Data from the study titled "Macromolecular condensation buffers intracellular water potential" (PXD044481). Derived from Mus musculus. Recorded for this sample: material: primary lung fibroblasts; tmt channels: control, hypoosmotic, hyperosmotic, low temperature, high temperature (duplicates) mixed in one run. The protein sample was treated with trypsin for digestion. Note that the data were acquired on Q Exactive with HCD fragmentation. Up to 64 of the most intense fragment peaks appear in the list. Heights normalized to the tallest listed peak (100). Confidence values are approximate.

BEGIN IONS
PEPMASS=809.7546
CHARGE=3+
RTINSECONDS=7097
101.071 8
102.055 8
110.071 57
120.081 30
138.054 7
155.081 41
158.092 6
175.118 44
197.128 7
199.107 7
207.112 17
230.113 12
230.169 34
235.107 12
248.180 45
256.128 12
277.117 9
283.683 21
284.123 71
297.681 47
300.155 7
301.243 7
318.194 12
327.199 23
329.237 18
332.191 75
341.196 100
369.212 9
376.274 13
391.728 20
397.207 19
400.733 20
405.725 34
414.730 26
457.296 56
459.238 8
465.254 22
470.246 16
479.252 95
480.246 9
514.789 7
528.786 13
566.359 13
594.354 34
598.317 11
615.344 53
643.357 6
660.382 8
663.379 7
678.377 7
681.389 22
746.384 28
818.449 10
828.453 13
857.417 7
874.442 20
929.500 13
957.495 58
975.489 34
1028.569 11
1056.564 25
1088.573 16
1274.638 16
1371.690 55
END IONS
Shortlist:
1. [+229.1629]-VQHSFEVPGELTQMPTIER, 0.99
PTMs: a TMT 6/10/11-plex tag on the N-terminus; Chemical formula: C104[13C]4H172N27[15N]O33S; From protein: Caspase-12 (Casp12, O08736); Order taken from the database: G9-E10, P15-E18
What each peak is:
- 175.118: y1
- 615.344: y5
- 746.384: y6
- 874.442: y7
- 975.489: y8
- 1088.573: y9
- 1274.638: y11
- 1371.690: y12
- 329.237: b1
- 457.296: b2
- 594.354: b3
- 297.681: b3^2+
- 681.389: b4
- 341.196: b4^2+
- 828.453: b5
- 414.730: b5^2+
- 957.495: b6
- 479.252: b6^2+
- 1056.564: b7
- 528.786: b7^2+
- 158.092: y1-NH3
- 598.317: y5-NH3
- 857.417: y7-NH3
- 663.379: b4-H2O
- 332.191: b4-H2O^2+
- 405.725: b5-H2O^2+
- 470.246: b6-H2O^2+
- 301.243: a1
- 566.359: a3
- 929.500: a6
- 1028.569: a7
- 155.081: int PG
- 197.128: int VP
- 199.107: int PT
- 207.112: int SF-CO
- 230.113: int TQ
- 235.107: int SF
- 277.117: int FE
- 284.123: int PGE
- 300.155: int GEL
- 397.207: int PGEL
- 101.071: imm Q
- 102.055: imm E
- 110.071: imm H
- 120.081: imm F
- 230.169: intact tag